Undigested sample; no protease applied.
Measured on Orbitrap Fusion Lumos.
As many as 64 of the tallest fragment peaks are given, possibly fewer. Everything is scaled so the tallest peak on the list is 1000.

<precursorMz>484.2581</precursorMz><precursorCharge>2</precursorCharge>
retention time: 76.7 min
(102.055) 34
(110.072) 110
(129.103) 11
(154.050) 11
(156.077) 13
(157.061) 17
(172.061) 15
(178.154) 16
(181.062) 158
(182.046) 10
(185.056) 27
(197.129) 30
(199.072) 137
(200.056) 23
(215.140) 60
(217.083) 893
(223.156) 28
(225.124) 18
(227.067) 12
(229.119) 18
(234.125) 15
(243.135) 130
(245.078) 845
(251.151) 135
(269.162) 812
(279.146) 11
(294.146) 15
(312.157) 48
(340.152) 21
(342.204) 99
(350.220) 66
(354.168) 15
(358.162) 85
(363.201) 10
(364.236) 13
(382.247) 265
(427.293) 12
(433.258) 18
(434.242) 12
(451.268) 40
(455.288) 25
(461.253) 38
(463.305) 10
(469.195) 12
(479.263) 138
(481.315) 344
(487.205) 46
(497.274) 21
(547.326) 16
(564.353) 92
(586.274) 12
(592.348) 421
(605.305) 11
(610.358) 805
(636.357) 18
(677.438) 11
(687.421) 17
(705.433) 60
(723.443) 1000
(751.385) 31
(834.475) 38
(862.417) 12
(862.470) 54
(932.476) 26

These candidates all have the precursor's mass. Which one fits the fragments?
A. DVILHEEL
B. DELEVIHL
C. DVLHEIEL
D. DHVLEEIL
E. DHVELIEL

DELEVIHL (B).

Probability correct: 99%
Marked peaks:
m/z 102.055: immonium E
m/z 110.072: immonium H
m/z 215.140: int. EL-CO
m/z 217.083: a(2)
m/z 225.124: int. EL-H2O
m/z 227.067: b(2)-H2O
m/z 229.119: int. EV
m/z 243.135: int. EL
m/z 245.078: b(2)
m/z 251.151: y(2)-H2O
m/z 269.162: y(2)
m/z 340.152: b(3)-H2O
m/z 342.204: int. LEV
m/z 350.220: int. VIH
m/z 358.162: b(3)
m/z 364.236: y(3)-H2O
m/z 382.247: y(3)
m/z 455.288: int. LEVI
m/z 463.305: y(4)-H2O
m/z 469.195: b(4)-H2O
m/z 479.263: int. EVIH
m/z 481.315: y(4)
m/z 487.205: b(4)
m/z 586.274: b(5)
m/z 592.348: y(5)-H2O
m/z 610.358: y(5)
m/z 705.433: y(6)-H2O
m/z 723.443: y(6)
m/z 834.475: y(7)-H2O